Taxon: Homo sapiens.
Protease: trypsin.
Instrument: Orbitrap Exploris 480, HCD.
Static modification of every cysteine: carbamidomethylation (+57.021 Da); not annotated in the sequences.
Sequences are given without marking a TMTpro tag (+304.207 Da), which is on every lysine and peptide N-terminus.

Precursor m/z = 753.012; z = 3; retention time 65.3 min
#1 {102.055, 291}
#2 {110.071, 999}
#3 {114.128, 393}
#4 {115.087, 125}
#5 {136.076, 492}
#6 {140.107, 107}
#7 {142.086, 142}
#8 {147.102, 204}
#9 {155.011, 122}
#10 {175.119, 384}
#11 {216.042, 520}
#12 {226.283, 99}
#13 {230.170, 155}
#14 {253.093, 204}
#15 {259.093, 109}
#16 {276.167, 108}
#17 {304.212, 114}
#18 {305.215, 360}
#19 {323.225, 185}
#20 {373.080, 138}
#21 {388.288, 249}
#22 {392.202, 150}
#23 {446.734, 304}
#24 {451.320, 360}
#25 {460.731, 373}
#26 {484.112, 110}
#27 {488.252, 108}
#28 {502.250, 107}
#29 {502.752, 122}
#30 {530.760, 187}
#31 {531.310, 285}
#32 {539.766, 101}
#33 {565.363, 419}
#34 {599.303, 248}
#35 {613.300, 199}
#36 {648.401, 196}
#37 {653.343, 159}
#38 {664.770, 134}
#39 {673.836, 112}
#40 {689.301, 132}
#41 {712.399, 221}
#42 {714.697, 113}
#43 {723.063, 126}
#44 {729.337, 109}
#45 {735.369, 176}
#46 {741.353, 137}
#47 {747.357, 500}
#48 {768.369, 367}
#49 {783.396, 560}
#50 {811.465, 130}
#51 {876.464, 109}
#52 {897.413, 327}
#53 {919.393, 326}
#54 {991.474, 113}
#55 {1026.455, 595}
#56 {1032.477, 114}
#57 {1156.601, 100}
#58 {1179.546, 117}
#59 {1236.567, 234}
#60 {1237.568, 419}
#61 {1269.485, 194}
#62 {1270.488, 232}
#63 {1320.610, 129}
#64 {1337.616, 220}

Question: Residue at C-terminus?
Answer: K, lysine.

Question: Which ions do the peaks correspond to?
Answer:
m/z 451.320: y1 +K
m/z 565.363: y2 +N
m/z 712.399: y3 +M[Oxidation]
m/z 653.343: b4
m/z 768.369: b5 +D
m/z 897.413: b6 +E
m/z 1026.455: b7 +E
m/z 1269.485: b8 +Y[Phospho]
m/z 648.401: y3-CH4SO
m/z 811.465: y4-CH4SO
m/z 102.055: immonium E
m/z 136.076: immonium Y
m/z 216.042: immonium Y(ph)
m/z 305.215: whole tag
m/z 1270.488: b8 M+1

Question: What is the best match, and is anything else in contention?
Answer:
1. SSSSDEEY[Phospho]IYM[Oxidation]NK: probable, 95%

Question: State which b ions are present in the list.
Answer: b4, b5, b6, b7 and b8.

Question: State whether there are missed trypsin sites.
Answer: It has none.

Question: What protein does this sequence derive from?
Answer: Actin filament-associated protein 1-like 2 (AFAP1L2, Q8N4X5), residues 47 to 59.